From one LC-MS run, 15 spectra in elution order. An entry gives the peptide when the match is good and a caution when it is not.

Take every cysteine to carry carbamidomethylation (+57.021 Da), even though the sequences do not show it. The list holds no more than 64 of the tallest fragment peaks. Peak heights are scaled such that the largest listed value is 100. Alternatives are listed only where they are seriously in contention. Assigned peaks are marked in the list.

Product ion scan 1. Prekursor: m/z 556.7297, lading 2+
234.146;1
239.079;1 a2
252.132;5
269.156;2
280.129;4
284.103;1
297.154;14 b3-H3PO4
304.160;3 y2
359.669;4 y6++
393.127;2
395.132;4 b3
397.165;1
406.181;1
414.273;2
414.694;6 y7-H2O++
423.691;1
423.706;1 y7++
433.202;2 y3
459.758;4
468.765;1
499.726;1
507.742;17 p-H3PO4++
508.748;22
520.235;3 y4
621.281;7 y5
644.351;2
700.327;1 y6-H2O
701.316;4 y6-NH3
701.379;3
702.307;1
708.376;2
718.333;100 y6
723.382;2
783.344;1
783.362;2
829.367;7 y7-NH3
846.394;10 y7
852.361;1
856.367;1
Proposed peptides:
1. S(ph)VQPTSEER: firm
Calculated monoisotopic mass: 1111.4547 Da
Measured neutral mass: 1111.445 Da

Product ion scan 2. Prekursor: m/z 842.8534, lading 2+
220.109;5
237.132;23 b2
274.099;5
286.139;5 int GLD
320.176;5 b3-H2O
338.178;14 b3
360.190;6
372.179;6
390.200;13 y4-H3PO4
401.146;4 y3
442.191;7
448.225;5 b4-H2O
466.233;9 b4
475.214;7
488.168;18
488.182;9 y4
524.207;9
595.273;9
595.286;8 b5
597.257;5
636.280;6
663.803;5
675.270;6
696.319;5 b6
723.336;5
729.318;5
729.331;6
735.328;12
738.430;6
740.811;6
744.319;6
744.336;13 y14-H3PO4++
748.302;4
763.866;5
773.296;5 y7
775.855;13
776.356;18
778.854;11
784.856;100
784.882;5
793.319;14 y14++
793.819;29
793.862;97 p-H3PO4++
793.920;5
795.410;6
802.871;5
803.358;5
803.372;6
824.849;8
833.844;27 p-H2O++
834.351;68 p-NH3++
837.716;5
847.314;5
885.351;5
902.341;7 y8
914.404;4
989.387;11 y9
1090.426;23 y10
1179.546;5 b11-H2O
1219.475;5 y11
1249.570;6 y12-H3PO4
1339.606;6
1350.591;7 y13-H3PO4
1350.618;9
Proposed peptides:
1. VHTQETSEGLDSSS(ph)K: fair
2. VHTQETSEGLDSS(ph)SK: speculative
3. VHTQETSEGLDS(ph)SSK: speculative
Measured neutral mass: 1683.692 Da

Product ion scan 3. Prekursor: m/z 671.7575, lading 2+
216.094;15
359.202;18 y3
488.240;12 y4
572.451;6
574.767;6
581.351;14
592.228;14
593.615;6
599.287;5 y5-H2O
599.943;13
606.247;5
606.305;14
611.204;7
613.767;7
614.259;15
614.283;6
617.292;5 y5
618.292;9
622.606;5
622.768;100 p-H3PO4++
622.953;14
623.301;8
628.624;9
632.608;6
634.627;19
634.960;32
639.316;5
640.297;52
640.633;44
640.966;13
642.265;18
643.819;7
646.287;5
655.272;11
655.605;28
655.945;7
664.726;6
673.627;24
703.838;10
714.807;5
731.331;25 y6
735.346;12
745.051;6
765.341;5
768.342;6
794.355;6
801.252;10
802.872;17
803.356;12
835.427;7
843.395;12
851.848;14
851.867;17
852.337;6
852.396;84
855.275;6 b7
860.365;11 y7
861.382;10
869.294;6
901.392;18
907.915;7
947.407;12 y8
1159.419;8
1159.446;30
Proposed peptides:
1. LS(ph)DSENEEPSR: good
2. LSDS(ph)ENEEPSR: speculative
Calculated monoisotopic mass: 1341.5086 Da
Measured neutral mass: 1341.500 Da

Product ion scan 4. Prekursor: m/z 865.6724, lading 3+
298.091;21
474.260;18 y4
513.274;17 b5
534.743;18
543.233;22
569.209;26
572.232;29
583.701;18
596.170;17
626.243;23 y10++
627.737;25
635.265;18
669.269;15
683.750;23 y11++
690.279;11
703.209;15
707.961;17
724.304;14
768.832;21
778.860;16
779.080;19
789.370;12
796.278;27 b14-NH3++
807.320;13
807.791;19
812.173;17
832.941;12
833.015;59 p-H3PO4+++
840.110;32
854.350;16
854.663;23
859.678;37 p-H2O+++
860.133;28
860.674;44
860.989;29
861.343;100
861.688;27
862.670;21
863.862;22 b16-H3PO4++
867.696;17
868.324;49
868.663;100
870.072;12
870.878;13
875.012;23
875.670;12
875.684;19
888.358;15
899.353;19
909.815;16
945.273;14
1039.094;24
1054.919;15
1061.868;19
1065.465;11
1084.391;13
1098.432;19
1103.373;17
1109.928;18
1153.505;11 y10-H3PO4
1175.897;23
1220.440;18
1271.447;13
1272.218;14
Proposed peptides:
1. RPSTAVDEEDEDS(ph)PSECHTPEK: speculative
2. RPSTAVDEEDEDSPS(ph)ECHTPEK: speculative
3. RPSTAVDEEDEDSPSECHT(ph)PEK: speculative
Measured neutral mass: 2593.995 Da

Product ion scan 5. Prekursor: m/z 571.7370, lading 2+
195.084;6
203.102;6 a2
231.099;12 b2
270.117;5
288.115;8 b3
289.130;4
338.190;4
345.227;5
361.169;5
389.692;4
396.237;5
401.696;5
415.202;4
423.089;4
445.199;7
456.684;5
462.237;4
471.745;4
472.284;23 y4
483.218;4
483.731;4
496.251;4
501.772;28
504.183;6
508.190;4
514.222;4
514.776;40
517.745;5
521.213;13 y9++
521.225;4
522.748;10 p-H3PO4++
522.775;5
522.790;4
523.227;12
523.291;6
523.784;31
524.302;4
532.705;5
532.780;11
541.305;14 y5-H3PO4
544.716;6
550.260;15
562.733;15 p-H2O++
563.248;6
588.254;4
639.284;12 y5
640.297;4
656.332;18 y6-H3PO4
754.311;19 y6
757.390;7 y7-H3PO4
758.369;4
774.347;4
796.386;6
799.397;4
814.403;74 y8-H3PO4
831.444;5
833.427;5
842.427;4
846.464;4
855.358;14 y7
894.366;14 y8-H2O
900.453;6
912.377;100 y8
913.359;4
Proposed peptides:
1. TEGTDS(ph)PLSR: firm
Calculated monoisotopic mass: 1141.4652 Da
Measured neutral mass: 1141.459 Da

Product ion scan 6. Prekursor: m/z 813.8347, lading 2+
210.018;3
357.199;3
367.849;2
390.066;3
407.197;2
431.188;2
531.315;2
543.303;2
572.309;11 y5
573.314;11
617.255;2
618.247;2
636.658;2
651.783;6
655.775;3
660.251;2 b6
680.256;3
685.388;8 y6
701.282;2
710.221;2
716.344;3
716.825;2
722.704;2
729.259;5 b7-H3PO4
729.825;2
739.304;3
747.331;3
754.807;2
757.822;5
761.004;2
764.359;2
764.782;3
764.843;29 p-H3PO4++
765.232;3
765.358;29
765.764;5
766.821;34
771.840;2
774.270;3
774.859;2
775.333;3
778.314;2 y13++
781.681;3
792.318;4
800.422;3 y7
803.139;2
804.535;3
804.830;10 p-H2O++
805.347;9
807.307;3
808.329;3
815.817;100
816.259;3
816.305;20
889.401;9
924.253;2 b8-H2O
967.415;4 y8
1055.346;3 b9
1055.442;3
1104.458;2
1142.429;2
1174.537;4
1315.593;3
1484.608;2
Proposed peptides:
1. AKDDDDS(ph)DIPTAQR: good
Calculated monoisotopic mass: 1625.6570 Da
Measured neutral mass: 1625.655 Da

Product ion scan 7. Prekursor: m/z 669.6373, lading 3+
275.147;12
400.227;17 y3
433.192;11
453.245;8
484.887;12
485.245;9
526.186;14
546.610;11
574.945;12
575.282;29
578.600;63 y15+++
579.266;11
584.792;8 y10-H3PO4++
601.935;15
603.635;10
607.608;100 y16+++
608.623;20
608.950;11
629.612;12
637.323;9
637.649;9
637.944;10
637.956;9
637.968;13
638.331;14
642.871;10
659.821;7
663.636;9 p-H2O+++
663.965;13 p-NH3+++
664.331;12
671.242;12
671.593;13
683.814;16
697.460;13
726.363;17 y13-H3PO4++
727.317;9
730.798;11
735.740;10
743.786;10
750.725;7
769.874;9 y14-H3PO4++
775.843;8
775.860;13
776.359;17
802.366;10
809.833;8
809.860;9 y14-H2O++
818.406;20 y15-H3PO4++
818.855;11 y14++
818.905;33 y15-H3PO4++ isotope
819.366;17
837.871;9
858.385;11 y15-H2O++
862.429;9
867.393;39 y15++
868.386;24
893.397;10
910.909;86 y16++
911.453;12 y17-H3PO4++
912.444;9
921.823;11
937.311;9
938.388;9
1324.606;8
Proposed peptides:
1. SVSPSPSVLS(ph)EGRDEPQR: fair
2. SVSPSPS(ph)VLSEGRDEPQR: speculative
Measured neutral mass: 2005.890 Da

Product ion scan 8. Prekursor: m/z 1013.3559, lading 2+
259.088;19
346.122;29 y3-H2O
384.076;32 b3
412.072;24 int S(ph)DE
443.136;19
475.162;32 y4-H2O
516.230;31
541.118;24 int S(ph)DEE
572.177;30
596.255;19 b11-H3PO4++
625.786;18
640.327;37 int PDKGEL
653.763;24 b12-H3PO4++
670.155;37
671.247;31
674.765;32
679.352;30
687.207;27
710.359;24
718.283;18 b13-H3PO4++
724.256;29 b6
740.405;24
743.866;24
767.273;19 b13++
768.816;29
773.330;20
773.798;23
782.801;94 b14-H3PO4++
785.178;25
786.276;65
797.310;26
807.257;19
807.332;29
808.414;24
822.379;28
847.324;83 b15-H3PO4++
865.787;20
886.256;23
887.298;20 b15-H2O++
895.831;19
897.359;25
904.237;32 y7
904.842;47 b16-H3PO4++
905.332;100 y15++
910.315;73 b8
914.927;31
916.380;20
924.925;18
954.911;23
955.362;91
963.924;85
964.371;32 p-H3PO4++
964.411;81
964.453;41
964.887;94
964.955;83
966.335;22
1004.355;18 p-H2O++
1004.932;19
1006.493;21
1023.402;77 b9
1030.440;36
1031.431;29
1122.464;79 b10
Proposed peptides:
1. DTS(ph)PDKGELVS(ph)DEEEDT: tentative
2. DT(ph)SPDKGELVS(ph)DEEEDT: tentative
Measured neutral mass: 2024.697 Da

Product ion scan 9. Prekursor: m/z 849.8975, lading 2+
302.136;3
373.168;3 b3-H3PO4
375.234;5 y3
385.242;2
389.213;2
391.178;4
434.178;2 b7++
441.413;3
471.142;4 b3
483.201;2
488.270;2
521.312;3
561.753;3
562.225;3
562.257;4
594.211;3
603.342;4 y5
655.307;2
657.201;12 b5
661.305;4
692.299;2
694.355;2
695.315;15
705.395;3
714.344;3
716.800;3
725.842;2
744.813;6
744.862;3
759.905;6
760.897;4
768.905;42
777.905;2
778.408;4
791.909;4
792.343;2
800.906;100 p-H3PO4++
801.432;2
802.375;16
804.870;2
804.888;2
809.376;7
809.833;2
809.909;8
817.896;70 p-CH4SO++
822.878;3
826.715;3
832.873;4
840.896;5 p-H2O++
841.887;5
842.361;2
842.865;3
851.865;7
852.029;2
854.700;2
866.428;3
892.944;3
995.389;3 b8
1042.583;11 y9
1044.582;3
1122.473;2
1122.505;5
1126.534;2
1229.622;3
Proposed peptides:
1. RM(ox)S(ph)GEPIQTVESIR: good
Calculated monoisotopic mass: 1697.7808 Da
Measured neutral mass: 1697.780 Da

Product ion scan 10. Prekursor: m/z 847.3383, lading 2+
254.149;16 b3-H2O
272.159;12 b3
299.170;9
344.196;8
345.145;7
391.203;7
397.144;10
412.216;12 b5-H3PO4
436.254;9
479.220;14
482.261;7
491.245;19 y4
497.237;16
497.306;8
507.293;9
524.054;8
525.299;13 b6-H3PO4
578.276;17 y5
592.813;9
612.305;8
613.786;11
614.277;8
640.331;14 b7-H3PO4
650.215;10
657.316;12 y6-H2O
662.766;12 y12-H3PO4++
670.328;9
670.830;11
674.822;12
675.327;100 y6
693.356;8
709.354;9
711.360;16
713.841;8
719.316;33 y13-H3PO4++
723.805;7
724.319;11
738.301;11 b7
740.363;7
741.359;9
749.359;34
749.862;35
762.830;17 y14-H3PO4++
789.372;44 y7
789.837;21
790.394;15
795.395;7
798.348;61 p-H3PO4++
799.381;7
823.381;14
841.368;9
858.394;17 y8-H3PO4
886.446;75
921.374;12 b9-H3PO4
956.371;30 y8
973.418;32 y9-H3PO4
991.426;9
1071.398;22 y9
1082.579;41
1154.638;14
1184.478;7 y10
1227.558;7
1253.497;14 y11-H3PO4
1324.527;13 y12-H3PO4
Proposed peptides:
1. ASLAS(ph)LDS(ph)NPSTNEK: firm
Calculated monoisotopic mass: 1692.6645 Da
Measured neutral mass: 1692.662 Da

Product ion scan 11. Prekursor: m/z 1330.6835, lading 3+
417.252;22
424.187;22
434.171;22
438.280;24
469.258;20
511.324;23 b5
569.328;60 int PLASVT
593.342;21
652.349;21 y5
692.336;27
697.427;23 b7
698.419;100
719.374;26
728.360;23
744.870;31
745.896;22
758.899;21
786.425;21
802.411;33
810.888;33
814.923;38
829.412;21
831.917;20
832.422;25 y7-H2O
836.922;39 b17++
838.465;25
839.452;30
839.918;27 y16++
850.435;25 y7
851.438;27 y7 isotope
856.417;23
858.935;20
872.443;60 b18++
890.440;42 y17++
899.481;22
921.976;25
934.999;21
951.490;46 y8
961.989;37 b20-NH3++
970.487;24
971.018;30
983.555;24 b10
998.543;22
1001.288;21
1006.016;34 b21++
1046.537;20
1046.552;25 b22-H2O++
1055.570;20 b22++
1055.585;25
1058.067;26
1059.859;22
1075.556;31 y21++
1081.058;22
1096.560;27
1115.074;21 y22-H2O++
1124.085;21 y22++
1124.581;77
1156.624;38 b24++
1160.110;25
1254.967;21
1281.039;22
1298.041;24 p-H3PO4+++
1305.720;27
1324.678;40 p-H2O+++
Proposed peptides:
1. TKPLASVTNANTSSTQAAPVAVTTPTVSSGQATPTS(ph)PIKK: fair
2. TKPLASVTNANTSSTQAAPVAVTTPTVSSGQATPT(ph)SPIKK: speculative
Measured neutral mass: 3989.029 Da

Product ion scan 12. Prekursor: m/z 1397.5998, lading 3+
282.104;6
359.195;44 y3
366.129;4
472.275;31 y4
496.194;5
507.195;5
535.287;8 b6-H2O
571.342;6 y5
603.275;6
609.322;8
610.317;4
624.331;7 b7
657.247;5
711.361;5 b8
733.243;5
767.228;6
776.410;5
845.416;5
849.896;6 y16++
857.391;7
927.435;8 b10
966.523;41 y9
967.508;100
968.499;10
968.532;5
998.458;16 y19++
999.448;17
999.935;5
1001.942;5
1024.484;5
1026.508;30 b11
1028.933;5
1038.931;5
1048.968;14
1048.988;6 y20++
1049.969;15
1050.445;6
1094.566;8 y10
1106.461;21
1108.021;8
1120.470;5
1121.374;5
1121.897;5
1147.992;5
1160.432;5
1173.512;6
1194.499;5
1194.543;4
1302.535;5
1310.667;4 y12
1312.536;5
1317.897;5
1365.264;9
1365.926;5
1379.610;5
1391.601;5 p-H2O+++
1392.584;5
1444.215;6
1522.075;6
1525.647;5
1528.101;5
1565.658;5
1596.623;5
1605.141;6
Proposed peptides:
1. APTPVSASSEVS(ph)PESQEDSETPAEEDSGSEQPPNSVLPDK: fair
2. APTPVSASSEVSPES(ph)QEDSETPAEEDSGSEQPPNSVLPDK: speculative
3. APTPVSASSEVSPESQEDS(ph)ETPAEEDSGSEQPPNSVLPDK: speculative
Measured neutral mass: 4189.778 Da

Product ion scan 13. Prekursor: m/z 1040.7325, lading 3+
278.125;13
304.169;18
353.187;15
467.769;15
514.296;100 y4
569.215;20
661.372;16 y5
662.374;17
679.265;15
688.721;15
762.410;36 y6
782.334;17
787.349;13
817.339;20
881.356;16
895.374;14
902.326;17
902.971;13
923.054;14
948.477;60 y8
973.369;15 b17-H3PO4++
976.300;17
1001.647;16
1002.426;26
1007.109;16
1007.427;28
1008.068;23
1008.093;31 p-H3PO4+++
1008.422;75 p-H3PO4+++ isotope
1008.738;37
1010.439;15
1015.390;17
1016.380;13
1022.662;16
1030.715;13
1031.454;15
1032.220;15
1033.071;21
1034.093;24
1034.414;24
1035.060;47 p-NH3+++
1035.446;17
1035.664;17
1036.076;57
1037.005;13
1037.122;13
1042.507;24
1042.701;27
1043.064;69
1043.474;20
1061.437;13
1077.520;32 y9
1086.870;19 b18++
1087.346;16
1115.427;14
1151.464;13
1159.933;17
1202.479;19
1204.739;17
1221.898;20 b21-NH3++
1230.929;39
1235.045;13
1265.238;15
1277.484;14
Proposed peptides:
1. ADDS(ph)REEEEENDDDNSLEGETFPLER: tentative
2. ADDSREEEEENDDDNS(ph)LEGETFPLER: speculative
Measured neutral mass: 3119.176 Da

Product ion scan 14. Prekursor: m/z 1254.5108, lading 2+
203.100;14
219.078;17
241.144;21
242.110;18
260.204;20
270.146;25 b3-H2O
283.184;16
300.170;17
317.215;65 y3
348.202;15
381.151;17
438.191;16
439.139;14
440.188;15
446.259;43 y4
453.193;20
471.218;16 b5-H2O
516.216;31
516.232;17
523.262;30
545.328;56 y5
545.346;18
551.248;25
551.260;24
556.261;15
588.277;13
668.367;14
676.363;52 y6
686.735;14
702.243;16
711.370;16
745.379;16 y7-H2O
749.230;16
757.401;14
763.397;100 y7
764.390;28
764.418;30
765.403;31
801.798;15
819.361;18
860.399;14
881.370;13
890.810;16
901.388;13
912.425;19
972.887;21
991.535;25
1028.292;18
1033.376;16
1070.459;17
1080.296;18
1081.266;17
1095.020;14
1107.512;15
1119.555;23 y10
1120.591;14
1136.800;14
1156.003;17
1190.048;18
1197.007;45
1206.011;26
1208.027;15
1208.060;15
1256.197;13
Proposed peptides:
1. SSLSNCNSDS(ph)EQENISMVEGLK: speculative
2. SSLSNCNS(ph)DSEQENISMVEGLK: speculative
3. S(ph)SLSNCNSDSEQENISMVEGLK: speculative
4. SSLS(ph)NCNSDSEQENISMVEGLK: speculative
Measured neutral mass: 2507.007 Da

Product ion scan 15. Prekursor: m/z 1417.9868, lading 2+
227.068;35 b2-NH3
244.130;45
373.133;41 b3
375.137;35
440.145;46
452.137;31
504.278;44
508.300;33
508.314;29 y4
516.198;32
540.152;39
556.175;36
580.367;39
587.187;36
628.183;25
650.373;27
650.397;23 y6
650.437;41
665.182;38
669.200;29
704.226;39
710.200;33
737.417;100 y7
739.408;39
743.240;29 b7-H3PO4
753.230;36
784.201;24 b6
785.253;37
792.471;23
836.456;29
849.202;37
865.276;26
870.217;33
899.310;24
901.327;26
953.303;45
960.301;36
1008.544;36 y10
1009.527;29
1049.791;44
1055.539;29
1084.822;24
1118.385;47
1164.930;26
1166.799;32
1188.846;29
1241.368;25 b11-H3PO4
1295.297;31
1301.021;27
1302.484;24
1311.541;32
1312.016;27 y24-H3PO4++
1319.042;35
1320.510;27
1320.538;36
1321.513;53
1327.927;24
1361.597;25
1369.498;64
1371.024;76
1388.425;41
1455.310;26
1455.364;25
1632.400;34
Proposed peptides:
1. NEEDS(ph)EGSS(ph)DEDEDEDGVSAATFLK: tentative
2. NEEDS(ph)EGS(ph)SDEDEDEDGVSAATFLK: speculative
3. NEEDSEGS(ph)S(ph)DEDEDEDGVSAATFLK: speculative
Measured neutral mass: 2833.959 Da

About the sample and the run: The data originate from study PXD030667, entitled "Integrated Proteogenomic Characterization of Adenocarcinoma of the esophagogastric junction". The biological material was derived from Homo sapiens. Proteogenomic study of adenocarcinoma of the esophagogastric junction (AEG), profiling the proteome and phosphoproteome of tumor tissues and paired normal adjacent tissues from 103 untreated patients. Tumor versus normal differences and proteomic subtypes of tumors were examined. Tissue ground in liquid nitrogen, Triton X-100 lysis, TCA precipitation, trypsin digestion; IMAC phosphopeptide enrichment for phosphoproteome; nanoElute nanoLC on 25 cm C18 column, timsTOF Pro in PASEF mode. Proteins were cut into peptides with trypsin.